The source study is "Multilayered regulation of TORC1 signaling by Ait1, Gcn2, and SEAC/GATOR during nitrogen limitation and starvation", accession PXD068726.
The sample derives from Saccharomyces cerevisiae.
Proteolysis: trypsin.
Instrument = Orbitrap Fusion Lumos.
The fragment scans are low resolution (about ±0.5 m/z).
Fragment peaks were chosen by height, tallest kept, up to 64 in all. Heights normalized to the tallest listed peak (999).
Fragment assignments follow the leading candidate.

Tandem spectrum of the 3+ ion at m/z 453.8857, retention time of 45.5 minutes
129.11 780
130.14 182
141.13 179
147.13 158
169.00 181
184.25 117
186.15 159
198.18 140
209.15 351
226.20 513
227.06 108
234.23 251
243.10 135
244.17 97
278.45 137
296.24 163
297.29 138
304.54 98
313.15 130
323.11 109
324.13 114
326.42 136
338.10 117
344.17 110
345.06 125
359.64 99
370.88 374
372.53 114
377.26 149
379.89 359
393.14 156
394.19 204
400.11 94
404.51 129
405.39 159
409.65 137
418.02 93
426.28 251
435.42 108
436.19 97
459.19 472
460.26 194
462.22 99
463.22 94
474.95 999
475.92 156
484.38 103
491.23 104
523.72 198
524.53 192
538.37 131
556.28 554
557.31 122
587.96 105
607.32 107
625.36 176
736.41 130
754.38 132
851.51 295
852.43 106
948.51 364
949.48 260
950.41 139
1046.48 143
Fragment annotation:
474.95 y9-H3PO4++ or y8++
129.11 y1-H2O
556.28 y5
459.19 y4
948.51 y9-H3PO4
234.23 y2
523.72 y9++
460.26 y4 isotope
625.36 y6-H3PO4
296.24 b3-H2O
186.15 b2
147.13 y1
1046.48 y9
754.38 y7-H3PO4
538.37 y5-H2O
557.31 y5 isotope
607.32 b11++
587.96 y10++
Assignment: ANKPPES(+79.97)PPQSK
Confidence in the match: firm, 99%
Modifications: phosphorylation on S7; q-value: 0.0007; Protein match: Inner nuclear membrane protein HEH2 (HEH2, Q03281); Position in protein: 135-146; Organism: Saccharomyces cerevisiae; Measured neutral mass: 1358.635 Da; Order taken from the database: A1-N2, P4-S7, P9-Q10